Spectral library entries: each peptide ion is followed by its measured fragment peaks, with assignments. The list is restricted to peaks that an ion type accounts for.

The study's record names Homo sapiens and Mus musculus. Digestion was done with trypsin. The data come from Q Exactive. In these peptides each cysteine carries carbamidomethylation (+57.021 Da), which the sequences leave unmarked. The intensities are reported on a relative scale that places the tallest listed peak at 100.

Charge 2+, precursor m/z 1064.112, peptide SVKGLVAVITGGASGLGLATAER
1260.653  100 y14
1373.733  93 y15
1543.838  80 y17
1472.807  55 y16
1159.602  53 y13
1642.897  41 y18
754.477  34 b8
584.377  32 b6
1813.008  29 y20
655.413  26 b7
398.275  23 internal VKGL
485.308  22 b5
175.118  21 y1
971.050  20 y21^2
867.581  18 b9
1102.584  17 y12
372.223  14 b4
887.486  11 y9
717.385  11 y7
457.312  10 a5
968.609  10 b10
974.513  10 y10
341.217  9 internal GLVA
726.480  8 a8
556.377  7 a6
1755.979  7 y19
1055.085  7 precursor-H2O^2
1045.550  7 y11
476.241  5 y4
375.199  5 y3
213.158  5 internal LV
159.112  5 a2
186.088  4 internal GGA
547.279  4 y5
299.208  4 internal KGL
158.091  3 y1-NH3
Probability correct: 0.99

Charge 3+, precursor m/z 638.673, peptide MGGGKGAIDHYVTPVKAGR
627.394  100 y6
728.440  75 y7
827.508  74 y8
462.720  71 b10^2
544.252  54 b11^2
787.373  38 b9
990.573  31 y9
136.076  27 Y immonium
924.440  27 b10
593.789  26 b12^2
742.405  25 y14^2
633.003  21 precursor-NH3^3
175.119  21 y1
635.808  16 b13-H2O^2 isotope
635.302  13 b13-H2O^2
314.201  13 y6^2
644.321  11 b13^2
189.069  10 b2
495.788  10 y9^2
632.664  9 precursor-H2O^3
806.456  9 y15^2
863.471  9 y17^2
610.374  8 y6-NH3
186.124  8 internal GK
431.271  8 y4
530.333  7 y5
Probability correct: 0.99

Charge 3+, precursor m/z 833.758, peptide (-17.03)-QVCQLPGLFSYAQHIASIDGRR
944.492  100 y17^2
371.137  28 b3
289.096  24 internal CQ
935.985  19 y17-NH3^2
499.196  16 b4
1001.535  11 y18^2 isotope
388.164  10 internal VCQ
935.487  10 y17-H2O^2
896.467  9 y16^2 isotope
1001.036  8 y18^2
388.241  8 y3
811.417  7 y14^2 isotope
175.119  6 y1
810.914  6 y14^2
895.967  5 y16^2
737.380  5 y13^2
1065.064  3 y19^2
1056.548  2 y19-NH3^2
183.112  2 a2
992.527  2 y18-NH3^2
867.457  2 y15^2
211.107  2 b2
343.142  2 a3
268.165  2 internal LPG
402.178  2 internal CQL
757.393  1 y7-NH3
992.036  1 y18-H2O^2
693.864  1 y12^2
1206.620  1 y11-NH3
229.118  1 internal ID
Probability correct: 0.99

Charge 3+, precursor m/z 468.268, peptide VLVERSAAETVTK
595.821  100 y11^2
185.165  71 a2
129.102  66 y1-H2O
652.363  58 y12^2
147.113  41 y1
248.160  40 y2
130.086  23 y1-NH3
213.159  23 b2
546.288  19 y10^2
1056.567  9 b10
230.149  9 y2-H2O
102.055  6 E immonium
448.274  6 y4
201.123  5 internal TV
115.087  5 internal AA-CO
788.408  5 y8-H2O
481.769  4 y9^2
1028.567  4 a10
143.081  4 internal AA
347.228  3 y3
101.107  3 K immonium
112.087  3 R-NH3 immonium
173.128  3 internal TV-CO
159.077  2 internal SA
Probability correct: 0.99

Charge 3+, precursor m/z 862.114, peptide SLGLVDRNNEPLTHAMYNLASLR
1038.531  100 y9
967.497  69 y8
1098.556  67 b10
588.302  42 y10^2
836.461  39 y7
809.420  38 b15^2
1175.593  32 y10
856.453  30 precursor-NH3^3
1409.719  30 b13
743.896  29 y13^2
673.396  25 y6
1276.653  25 y11
773.903  25 b14^2
776.400  23 y20^3
1391.721  22 b13-H2O
764.895  22 b14-H2O^2
1308.684  22 b12
638.825  20 y11^2
1192.599  16 y21^2
258.143  15 b3
201.122  15 b2
476.263  13 b9-H2O^2
209.103  13 internal HA
874.945  13 b16^2
1070.546  12 a10
211.143  12 internal PL
969.499  12 b9
598.301  10 b11^2
838.445  9 b8-NH3
1486.770  9 y13
239.112  9 internal TH
1157.590  9 y10-H2O
1107.553  8 y19^2
227.101  8 internal EP
446.269  8 y4
183.148  7 internal PL-CO
228.132  7 internal NL
1013.485  7 b18^2
200.138  6 internal NL-CO
856.932  6 y15-NH3^2
549.777  6 b10^2
Probability correct: 0.99